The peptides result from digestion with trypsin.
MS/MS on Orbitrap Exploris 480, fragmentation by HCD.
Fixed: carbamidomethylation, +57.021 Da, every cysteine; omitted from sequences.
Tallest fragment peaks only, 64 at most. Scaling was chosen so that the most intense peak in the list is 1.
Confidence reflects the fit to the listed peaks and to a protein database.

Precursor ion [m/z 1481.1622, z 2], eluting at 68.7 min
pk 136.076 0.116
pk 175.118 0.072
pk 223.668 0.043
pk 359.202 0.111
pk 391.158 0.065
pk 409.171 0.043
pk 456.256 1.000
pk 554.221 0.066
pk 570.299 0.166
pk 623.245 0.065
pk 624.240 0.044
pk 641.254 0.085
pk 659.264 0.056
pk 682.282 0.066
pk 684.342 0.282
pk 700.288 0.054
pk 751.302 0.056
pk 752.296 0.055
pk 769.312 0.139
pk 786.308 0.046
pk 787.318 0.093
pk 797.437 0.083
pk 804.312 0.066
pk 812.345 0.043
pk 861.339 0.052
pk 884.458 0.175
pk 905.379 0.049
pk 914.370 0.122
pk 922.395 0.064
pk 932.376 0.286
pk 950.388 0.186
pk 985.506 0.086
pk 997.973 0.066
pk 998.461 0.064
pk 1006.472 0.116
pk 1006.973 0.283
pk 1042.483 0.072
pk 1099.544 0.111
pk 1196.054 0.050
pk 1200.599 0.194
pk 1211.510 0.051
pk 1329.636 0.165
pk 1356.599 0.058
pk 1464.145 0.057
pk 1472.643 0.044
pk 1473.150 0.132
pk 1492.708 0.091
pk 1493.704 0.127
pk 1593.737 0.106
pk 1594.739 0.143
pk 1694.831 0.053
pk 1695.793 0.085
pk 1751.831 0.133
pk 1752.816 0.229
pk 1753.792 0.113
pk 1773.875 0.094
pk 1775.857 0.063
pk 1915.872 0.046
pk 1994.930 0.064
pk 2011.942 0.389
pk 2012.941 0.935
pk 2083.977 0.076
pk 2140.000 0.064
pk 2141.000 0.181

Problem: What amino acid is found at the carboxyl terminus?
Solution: Residue: arginine (R).

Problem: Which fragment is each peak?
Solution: 175.118 -> y1 +R; 359.202 -> y3 +PS; 456.256 -> y4 +P; 570.299 -> y5 +N; 684.342 -> y6 +N; 797.437 -> y7 +I; 884.458 -> y8 +S; 985.506 -> y9 +T; 1099.544 -> y10 +N; 1200.599 -> y11 +T; 1329.636 -> y12 +E; 1492.708 -> y13 +Y; 1593.737 -> y14 +T; 1751.831 -> y16 +GT; 2011.942 -> y18 +PY; 1006.472 -> y18^2; 2140.000 -> y20 +GA; 659.264 -> b6; 950.388 -> b9 +YGA; 1994.930 -> y18-17; 997.973 -> y18-17^2; 554.221 -> b5-18; 641.254 -> b6-18; 804.312 -> b7-18; 861.339 -> b8-18; 932.376 -> b9-18; 922.395 -> a9; 1472.643 -> parent-17^2; 409.171 -> SYGT internal; 136.076 -> imm(Y); 1473.150 -> parent-17^2 isotope; 1493.704 -> y13 isotope; 1594.739 -> y14 isotope

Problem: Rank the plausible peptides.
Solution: YSYGTSYGAPYGTTYETNTSINNPPSR
Assignment confidence: confident, 99%

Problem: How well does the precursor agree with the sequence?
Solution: The expected m/z is 1481.1623, making the error -0.1 ppm.

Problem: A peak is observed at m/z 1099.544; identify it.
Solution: m/z 1099.544 = y10; the last 10 residues (NTSINNPPSR), charge 1+.